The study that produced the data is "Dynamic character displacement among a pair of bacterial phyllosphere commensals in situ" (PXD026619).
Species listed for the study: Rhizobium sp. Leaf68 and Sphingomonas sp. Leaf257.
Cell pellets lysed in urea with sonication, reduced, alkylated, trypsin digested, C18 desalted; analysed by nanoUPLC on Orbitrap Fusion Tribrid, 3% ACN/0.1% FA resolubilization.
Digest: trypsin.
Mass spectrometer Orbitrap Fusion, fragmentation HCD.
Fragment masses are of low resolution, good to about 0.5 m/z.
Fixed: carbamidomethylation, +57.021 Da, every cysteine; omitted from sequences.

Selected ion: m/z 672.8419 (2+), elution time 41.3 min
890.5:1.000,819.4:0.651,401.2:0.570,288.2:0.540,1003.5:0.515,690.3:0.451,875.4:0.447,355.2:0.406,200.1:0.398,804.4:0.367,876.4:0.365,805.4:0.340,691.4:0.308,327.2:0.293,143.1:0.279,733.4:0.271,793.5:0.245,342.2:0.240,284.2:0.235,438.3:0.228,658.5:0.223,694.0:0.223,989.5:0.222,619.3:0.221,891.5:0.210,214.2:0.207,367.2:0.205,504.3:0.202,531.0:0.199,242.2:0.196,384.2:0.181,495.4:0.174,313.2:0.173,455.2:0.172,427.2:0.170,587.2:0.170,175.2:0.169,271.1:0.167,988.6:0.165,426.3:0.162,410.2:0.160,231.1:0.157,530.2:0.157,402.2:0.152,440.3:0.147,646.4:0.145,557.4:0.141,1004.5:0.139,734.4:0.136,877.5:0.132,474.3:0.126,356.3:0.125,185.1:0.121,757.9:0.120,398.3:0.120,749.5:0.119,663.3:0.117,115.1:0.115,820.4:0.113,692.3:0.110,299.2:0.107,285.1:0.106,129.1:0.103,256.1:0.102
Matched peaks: {"y(1)": 175.2, "y(2)": 288.2, "y(4)": 504.3, "y(5)": 619.3, "y(6)": 690.3, "y(7)": 819.4, "y(7)(2+)": 410.2, "y(8)": 890.5, "y(9)": 1003.5, "b(2)": 143.1, "b(3)": 214.2, "b(4)": 342.2, "b(5)": 455.2, "b(5)-NH3": 438.3, "a(2)": 115.1, "a(5)": 427.2, "y(7) M+1": 820.4, "y(8) M+1": 891.5, "y(9) M+1": 1004.5}
Possible sequences: {"AAAQLAEADTDLR": "99%"}
Mods: none; Molecular formula: C55H93N17O22; Theoretical neutral mass: 1343.6681 Da; Precursor error: +0.8 ppm; Share of listed intensity explained: 38%; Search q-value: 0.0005; Source protein: tRNA(Ile)-lysidine synthase (tilS, A0ABU5LUE6)